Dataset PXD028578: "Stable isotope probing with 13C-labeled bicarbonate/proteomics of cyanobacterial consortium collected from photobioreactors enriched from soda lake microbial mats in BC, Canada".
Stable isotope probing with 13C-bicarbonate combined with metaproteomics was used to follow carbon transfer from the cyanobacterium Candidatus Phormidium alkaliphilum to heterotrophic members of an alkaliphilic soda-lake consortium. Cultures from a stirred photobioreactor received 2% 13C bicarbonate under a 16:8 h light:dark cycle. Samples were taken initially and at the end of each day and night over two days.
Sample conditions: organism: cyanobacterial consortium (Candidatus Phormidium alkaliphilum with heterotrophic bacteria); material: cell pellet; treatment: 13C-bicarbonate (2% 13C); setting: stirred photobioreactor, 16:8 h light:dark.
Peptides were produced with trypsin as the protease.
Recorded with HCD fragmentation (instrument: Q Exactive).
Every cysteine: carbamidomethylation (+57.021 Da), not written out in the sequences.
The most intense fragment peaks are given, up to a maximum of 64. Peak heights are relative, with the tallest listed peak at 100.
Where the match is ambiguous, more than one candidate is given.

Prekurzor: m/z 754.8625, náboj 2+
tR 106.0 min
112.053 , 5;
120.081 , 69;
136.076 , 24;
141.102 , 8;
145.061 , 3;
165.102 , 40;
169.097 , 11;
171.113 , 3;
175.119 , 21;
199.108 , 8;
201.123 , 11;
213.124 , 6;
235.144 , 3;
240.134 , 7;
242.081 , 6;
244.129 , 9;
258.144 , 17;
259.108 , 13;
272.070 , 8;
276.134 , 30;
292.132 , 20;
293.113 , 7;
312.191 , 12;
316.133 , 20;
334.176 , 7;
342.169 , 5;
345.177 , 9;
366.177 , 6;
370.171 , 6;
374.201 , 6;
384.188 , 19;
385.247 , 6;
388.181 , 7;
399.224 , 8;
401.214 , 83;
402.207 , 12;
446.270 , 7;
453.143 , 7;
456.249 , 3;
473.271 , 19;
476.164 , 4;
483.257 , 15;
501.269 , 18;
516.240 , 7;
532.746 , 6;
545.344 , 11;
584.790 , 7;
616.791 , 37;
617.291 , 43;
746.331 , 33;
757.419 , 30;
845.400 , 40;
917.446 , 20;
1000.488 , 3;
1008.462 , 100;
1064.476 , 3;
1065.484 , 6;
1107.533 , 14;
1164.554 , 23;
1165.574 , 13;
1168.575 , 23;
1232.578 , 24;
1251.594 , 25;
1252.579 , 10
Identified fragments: 175.119 is y1 +R; 401.214 is y3 +PE; 516.240 is y4 +D; 617.291 is y5 +T; 746.331 is y6 +E; 845.400 is y7 +V; 1008.462 is y8 +Y; 1107.533 is y9 +V; 1164.554 is y10 +G; 1251.594 is y11 +S; 145.061 is b2 +SG; 258.144 is b3 +L; 345.177 is b4 +S; 501.269 is b6 +GV; 240.134 is b3-H2O; 384.188 is b5-H2O; 483.257 is b6-H2O; 473.271 is a6; 171.113 is internal GL; 201.123 is internal LS; 244.129 is internal SGV; 136.076 is imm(Y)
Peptide: SGLSGVYVETDPER 99%
PTMs: none; Chemical formula: C64H101N17O25; Monoisotopic mass: 1507.7155 Da; Precursor mass error: -3.3 ppm; Backbone bonds with an ion: 11 of 13; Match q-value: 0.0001; Observed mass: 1507.710 Da